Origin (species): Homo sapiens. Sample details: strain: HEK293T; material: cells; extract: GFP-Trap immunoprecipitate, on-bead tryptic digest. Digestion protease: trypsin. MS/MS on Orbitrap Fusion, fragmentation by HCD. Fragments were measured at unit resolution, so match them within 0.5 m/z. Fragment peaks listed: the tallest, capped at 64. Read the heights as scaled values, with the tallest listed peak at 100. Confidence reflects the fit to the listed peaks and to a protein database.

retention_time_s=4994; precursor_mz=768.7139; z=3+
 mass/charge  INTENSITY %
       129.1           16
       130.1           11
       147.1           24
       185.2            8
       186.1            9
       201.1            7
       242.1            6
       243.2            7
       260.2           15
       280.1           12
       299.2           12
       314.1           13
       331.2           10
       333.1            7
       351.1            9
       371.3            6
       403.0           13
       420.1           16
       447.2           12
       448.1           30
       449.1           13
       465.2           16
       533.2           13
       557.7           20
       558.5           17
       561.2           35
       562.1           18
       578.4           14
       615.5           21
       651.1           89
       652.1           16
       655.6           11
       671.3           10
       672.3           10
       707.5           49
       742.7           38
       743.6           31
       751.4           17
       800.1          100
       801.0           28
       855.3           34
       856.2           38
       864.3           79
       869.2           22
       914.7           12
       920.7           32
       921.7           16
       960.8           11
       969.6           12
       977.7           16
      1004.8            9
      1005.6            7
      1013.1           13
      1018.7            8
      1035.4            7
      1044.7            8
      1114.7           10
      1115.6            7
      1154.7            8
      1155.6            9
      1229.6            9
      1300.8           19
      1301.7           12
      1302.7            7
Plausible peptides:
1. QC(triox)ANLQNAIADAEQRGELALK [0.85]
Modified residues: trioxidation on C2
Precursor error: +1.0 ppm
Intensity explained: 61%
Bonds covered: 14 of 20
Measured neutral mass: 2303.120 Da
Fragment matches:
- 129.1: y1-H2O
- 147.1: y1
- 242.1: y2-H2O
- 243.2: y2-NH3
- 260.2: y2
- 280.1: b2
- 331.2: y3
- 333.1: b3-H2O
- 351.1: b3
- 447.2: b4-H2O
- 448.1: b4-NH3
- 465.2: b4
- 557.7: y10++
- 561.2: b5-NH3
- 578.4: b5
- 615.5: y11++
- 651.1: y12++
- 707.5: y13++
- 742.7: y14++
- 800.1: y15++
- 864.3: y16++
- 914.7: y8
- 920.7: y17++
- 977.7: y18++
- 1013.1: y19++
- 1114.7: y10
- 1115.6: y10 iso1
- 1229.6: y11
- 1300.8: y12
- 1301.7: y12 iso1